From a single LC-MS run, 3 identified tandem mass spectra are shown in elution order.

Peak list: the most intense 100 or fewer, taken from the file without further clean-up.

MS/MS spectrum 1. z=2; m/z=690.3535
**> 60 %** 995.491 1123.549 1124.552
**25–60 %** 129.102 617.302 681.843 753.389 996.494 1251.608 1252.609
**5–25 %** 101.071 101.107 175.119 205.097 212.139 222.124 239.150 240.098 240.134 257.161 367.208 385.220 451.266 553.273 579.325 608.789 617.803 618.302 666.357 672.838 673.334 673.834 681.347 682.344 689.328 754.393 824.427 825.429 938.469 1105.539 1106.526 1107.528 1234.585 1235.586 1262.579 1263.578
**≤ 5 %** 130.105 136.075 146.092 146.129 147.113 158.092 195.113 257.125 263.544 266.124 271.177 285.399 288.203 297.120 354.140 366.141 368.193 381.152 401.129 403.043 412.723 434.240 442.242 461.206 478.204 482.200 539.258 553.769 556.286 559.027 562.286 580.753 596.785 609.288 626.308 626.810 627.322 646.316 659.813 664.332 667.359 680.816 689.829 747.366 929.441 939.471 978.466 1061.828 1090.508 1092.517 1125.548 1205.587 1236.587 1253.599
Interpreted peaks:
175.12  y1
288.20  y2
451.27  y3
579.33  y4
666.36  y5
753.39  y6
824.43  y7
938.47  y8
995.49  y9
1123.55  y10
1251.61  y11
626.31  y11(2+)
257.16  b2
385.22  b3
442.24  b4
556.29  b5
627.32  b6
929.44  b9
1092.52  b10
1205.59  b11
158.09  y1-17
271.18  y2-17
434.24  y3-17
978.47  y9-17
1105.54  y10-18
1106.53  y10-17
553.27  y10-18(2+)
1234.59  y11-17
617.30  y11-18(2+)
239.15  b2-18
240.13  b2-17
367.21  b3-18
368.19  b3-17
539.26  b5-17
101.11  a1
681.35  prec-18(2+)
681.84  prec-17(2+)
257.13  int QQ
101.07  immonium Q
136.08  immonium Y
553.77  y10-18(2+)+i
617.80  y11-18(2+)+i
618.30  y11-18(2+)+2i
626.81  y11(2+)+i
667.36  y5+i
682.34  prec-17(2+)+i
754.39  y6+i
825.43  y7+i
939.47  y8+i
996.49  y9+i
1107.53  y10-17+i
1124.55  y10+i
1125.55  y10+2i
1235.59  y11-17+i
1236.59  y11-17+2i
1252.61  y11+i
Peptide call: KQQGNASSQYLR (99%)
Modifications: none
Monoisotopic mass: 1378.6953 Da
Intensity explained: 77%
Bonds covered: 11 of 11
Precursor neutral mass: 1378.692 Da
Order taken from the database: none

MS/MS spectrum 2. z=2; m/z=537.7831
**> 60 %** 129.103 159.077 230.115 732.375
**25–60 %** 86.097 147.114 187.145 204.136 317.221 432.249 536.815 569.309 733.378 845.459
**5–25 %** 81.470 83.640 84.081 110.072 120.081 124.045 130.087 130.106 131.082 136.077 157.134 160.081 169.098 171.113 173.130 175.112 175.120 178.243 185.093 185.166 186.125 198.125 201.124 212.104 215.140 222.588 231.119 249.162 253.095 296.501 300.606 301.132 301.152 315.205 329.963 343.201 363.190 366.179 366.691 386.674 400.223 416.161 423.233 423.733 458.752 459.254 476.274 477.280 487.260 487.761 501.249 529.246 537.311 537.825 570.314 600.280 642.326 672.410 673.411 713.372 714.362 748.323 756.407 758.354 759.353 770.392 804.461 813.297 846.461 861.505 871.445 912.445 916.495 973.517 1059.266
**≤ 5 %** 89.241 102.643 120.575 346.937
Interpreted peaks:
147.11  y1
204.14  y2
317.22  y3
432.25  y4
569.31  y5
732.38  y6
366.69  y6(2+)
845.46  y7
423.23  y7(2+)
916.50  y8
458.75  y8(2+)
973.52  y9
487.26  y9(2+)
159.08  b2
230.12  b3
343.20  b4
758.35  b7
871.45  b8
129.10  y1-18
130.09  y1-17
186.13  y2-18
714.36  y6-18
212.10  b3-18
131.08  a2
315.21  a4
171.11  int IG
253.10  int HD
301.13  int YH
366.18  int HDI
416.16  int YHD
529.25  int LYHD
84.08  immonium K-17
86.10  immonium L/I
110.07  immonium H
136.08  immonium Y
130.11  y1-18+i
160.08  b2+i
231.12  b3+i
423.73  y7(2+)+i
459.25  y8(2+)+i
487.76  y9(2+)+i
570.31  y5+i
733.38  y6+i
759.35  b7+i
846.46  y7+i
Peptide call: TGALYHDIGK (99%)
Modifications: none
Monoisotopic mass: 1073.5506 Da
Intensity explained: 71%
Bonds covered: 9 of 9
Precursor neutral mass: 1073.552 Da
Order taken from the database: none

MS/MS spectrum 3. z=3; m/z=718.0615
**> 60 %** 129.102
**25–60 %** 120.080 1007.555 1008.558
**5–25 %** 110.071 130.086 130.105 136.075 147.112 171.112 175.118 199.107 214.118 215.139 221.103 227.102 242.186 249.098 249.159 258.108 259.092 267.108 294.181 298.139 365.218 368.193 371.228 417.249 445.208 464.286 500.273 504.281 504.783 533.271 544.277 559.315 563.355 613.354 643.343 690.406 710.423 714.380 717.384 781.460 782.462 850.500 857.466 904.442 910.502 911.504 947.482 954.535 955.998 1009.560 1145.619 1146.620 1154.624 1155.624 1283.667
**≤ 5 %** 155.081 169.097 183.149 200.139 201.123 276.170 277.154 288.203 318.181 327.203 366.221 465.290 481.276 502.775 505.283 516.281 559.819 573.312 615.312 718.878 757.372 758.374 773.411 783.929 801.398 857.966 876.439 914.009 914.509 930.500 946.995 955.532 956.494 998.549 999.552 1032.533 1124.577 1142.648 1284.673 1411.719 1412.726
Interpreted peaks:
147.11  y1
294.18  y2
365.22  y3
464.29  y4
563.36  y5
710.42  y6
781.46  y7
910.50  y8
1007.56  y9
504.28  y9(2+)
1154.62  y10
1283.67  y11
1411.72  y12
956.00  y16(2+)
242.19  b2
371.23  b3
500.27  b4
613.35  b5
998.55  b8
1145.62  b9
573.31  b9(2+)
129.10  y1-18
130.09  y1-17
276.17  y2-18
277.15  y2-17
947.00  y16-18(2+)
947.48  y16-17(2+)
171.11  int VA
199.11  int PE-28
227.10  int PE
258.11  int QE
259.09  int EE
298.14  int PEA
318.18  int AFV
417.25  int AFVV
445.21  int FPEA
533.27  int KQEF
544.28  int PEAFV
643.34  int PEAFVV
120.08  immonium F
130.11  y1-18+i
366.22  y3+i
465.29  y4+i
504.78  y9(2+)+i
505.28  y9(2+)+2i
782.46  y7+i
911.50  y8+i
956.49  y16(2+)+i
999.55  b8+i
1008.56  y9+i
1009.56  y9+2i
1146.62  b9+i
1155.62  y10+i
1284.67  y11+i
1412.73  y12+i
Peptide call: LKEELKQEFPEAFVVAFK (99%)
Modifications: none
Monoisotopic mass: 2151.1616 Da
Intensity explained: 70%
Bonds covered: 16 of 17
Precursor neutral mass: 2151.163 Da
Order taken from the database: L1-K2

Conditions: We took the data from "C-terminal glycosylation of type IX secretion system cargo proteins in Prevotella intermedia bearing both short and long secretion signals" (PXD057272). Taxon: Prevotella intermedia ATCC 25611 = DSM 20706. The sample: strain: ATCC 25611; medium: brain-heart infusion and tryptic soy broth with hemin, vitamin K and cysteine; time: 24 h growth. Proteins were proteolysed with trypsin. Which instrument? Orbitrap Fusion Lumos.